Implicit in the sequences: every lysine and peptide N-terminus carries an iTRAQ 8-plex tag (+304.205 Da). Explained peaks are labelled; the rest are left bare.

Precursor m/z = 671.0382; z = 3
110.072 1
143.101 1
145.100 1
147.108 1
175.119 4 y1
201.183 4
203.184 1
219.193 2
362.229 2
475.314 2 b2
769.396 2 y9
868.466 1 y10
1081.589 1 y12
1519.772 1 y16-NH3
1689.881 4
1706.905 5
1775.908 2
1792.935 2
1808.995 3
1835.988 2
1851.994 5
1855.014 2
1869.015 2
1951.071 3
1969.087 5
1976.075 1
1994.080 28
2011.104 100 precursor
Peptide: GLP[Oxidation]GERGRVGAP[Oxidation]GPAGAR (0.35); or other (0.65)

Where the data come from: Sample organism: Homo sapiens. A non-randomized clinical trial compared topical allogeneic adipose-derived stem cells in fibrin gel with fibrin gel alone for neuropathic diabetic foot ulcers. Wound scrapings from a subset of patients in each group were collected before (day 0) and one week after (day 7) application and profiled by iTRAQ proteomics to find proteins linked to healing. Sample conditions: material: wound scraping; clinical group: neuropathic diabetic foot ulcer. enzyme=trypsin. Data acquired on Q Exactive. Fragment m/z values are singly charged equivalents where a charge could be assigned, and as recorded otherwise.